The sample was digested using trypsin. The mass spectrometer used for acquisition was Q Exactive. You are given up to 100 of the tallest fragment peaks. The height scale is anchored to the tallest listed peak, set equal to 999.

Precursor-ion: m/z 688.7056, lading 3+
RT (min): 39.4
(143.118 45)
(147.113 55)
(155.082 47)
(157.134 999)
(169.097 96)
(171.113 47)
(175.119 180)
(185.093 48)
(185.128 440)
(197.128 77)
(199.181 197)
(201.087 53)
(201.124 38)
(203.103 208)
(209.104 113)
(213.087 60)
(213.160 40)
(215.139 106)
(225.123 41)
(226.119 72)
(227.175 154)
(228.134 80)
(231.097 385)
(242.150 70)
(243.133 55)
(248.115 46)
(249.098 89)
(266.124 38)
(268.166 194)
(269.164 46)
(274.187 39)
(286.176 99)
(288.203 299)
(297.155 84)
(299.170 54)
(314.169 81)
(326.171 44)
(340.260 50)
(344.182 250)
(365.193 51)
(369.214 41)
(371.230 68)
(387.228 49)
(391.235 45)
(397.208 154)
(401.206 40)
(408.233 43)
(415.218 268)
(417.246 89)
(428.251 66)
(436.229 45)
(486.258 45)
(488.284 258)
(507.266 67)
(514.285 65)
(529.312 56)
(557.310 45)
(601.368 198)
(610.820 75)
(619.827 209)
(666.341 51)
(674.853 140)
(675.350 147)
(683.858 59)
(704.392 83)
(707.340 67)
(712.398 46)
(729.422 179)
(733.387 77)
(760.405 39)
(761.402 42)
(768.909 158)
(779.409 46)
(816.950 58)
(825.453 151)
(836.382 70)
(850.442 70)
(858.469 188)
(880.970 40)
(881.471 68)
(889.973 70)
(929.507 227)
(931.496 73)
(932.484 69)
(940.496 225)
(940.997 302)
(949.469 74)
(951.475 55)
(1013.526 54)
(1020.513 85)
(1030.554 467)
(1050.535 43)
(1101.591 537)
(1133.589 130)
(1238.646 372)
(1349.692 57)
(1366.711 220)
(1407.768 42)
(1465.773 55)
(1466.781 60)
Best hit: AITELAVQHATAEQLAELR (0.99)
Elemental formula: C89H150N26O30
Monoisotopic mass: 2063.1011 Da
Precursor error: -3.0 ppm
Explained intensity: 78%
Cleavages seen: 17 of 18
Stretches of unproven order: A1-I2
Annotation:
ion	m/z
y1	175.119
y2	288.203
y3	417.246
y4	488.284
y5	601.368
y6	729.422
y7	858.469
y8	929.507
y9	1030.554
y10	1101.591
y11	1238.646
y11++	619.827
y12	1366.711
y12++	683.858
y13	1465.773
y13++	733.387
y14++	768.909
y15++	825.453
y16++	889.973
y17++	940.496
b2	185.128
b3	286.176
b4	415.218
y6-NH3	712.398
y9-NH3	1013.526
y9-NH3++	507.266
y11-H2O++	610.820
y12-NH3	1349.692
y12-H2O++	674.853
y12-NH3++	675.350
y14-NH3++	760.405
y16-H2O++	880.970
y17-H2O++	931.496
b3-H2O	268.166
b4-H2O	397.208
a2	157.134
int AV-CO	143.118
int AV	171.113
int IT-H2O	197.128
int AE	201.087
int TE-CO	203.103
int HA	209.104
int TE-H2O	213.087
int IT	215.139
int EL-H2O	225.123
int VQ	228.134
int TE	231.097
int QL	242.150
int EL	243.133
int QH	266.124
int AVQ	299.170
int ELA	314.169
int ITE-H2O	326.171
int ITE	344.182
int VQH	365.193
int AVQH	436.229
y16-H2O++ 13C	881.471
y17++ 13C	940.997
y13 13C	1466.781